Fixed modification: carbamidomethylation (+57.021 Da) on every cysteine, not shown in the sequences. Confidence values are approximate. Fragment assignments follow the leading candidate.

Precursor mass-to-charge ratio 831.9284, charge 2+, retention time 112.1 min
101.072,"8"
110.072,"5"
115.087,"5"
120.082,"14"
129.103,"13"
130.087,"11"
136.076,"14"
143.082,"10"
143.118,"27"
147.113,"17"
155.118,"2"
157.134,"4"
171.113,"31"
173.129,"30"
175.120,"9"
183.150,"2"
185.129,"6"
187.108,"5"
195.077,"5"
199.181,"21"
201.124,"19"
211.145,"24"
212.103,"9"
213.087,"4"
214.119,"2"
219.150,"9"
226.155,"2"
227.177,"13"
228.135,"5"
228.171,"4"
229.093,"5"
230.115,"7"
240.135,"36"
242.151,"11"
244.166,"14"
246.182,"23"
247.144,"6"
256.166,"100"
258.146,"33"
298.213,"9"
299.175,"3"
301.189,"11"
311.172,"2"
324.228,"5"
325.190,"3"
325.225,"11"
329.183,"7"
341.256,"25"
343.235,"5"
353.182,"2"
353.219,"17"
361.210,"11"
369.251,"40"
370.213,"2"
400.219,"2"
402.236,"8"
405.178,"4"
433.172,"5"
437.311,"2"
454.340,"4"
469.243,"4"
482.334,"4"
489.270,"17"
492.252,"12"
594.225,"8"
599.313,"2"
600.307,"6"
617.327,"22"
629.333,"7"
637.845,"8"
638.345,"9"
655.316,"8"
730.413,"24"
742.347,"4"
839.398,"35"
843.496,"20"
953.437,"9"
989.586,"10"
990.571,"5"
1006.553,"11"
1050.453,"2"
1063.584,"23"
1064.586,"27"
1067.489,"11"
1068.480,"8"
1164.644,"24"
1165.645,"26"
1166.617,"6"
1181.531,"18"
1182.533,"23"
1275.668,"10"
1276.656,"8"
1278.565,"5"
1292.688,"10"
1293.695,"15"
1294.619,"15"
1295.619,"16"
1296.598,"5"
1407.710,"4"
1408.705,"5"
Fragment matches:
* 147.11 = y(1) +K
* 246.18 = y(2) +V
* 361.21 = y(3) +D
* 492.25 = y(4) +M
* 655.32 = y(5) +Y
* 742.35 = y(6) +S
* 839.40 = y(7) +P
* 953.44 = y(8) +N
* 1067.49 = y(9) +N
* 1181.53 = y(10) +N
* 1294.62 = y(11) +L
* 1407.71 = y(12) +I
* 143.08 = b(2) +AA
* 256.17 = b(3) +I
* 369.25 = b(4) +I
* 482.33 = b(5) +L
* 129.10 = y(1)-H2O
* 130.09 = y(1)-NH3
* 1050.45 = y(9)-NH3
* 115.09 = a(2)
* 228.17 = a(3)
* 341.26 = a(4)
* 454.34 = a(5)
* 298.21 = int AII
* 594.23 = int PSYMD
* 136.08 = imm(Y)
* 1182.53 = y(10) isotope
* 1295.62 = y(11) isotope
* 1408.71 = y(12) isotope
Likeliest peptide: AAIILNNNPSYMDVK
Match confidence: fairly high
PTMs: none; Elemental formula: C73H119N19O23S; Precursor error: -1.5 ppm; Explained intensity: 37%; Backbone bonds with an ion: 13 of 14; Organism: Homo sapiens; Observed mass: 1661.842 Da

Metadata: The sample analysed here came from Homo sapiens. Sample details: method: Q Exactive, LC-MS/MS. Fragmentation technique: HCD.